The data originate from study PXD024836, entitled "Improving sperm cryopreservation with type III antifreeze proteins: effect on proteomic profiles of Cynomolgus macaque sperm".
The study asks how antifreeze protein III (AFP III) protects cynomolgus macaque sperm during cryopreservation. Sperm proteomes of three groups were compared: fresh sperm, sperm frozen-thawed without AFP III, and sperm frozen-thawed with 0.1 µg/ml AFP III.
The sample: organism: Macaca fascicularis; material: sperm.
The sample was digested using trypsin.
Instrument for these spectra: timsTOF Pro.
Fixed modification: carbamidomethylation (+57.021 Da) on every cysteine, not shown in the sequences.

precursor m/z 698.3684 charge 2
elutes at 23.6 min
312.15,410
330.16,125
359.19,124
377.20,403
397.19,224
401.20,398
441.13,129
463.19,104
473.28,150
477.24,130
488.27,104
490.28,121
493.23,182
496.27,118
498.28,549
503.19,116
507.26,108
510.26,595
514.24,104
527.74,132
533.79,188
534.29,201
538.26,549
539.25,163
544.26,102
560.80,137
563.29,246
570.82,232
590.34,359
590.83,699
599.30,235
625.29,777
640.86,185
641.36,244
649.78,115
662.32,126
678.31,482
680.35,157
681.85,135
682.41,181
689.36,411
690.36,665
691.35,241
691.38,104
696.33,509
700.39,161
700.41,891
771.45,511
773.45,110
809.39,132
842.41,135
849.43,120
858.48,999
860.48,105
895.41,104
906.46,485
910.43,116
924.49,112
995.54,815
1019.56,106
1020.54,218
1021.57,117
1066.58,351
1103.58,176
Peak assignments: {"312.15": "b3-H2O", "330.16": "b3", "359.19": "y3-H2O", "377.20": "y3", "397.19": "b8^2+", "401.20": "b4", "490.28": "y4", "498.28": "y9^2+", "510.26": "a5", "533.79": "y10^2+", "534.29": "y10^2+ iso1", "538.26": "b5", "560.80": "b11^2+", "590.34": "y11^2+", "625.29": "b6", "640.86": "y12^2+", "641.36": "y12^2+ iso1", "678.31": "b7-H2O", "682.41": "y6-H2O", "689.36": "parent-H2O^2+", "696.33": "b7", "700.41": "y6", "771.45": "y7", "858.48": "y8", "906.46": "b9", "995.54": "y9", "1019.56": "b10", "1066.58": "y10"}
Proposed sequence: DTLAHSAPLLTEK
Assignment confidence: 0.99
Could also be: -
Mods: none
Molecular formula: C61H102N16O21
Precursor error: -13.1 ppm
Matched intensity: 65%
Neutral mass: 1394.722 Da
Order not fixed by the main ion series: E12-K13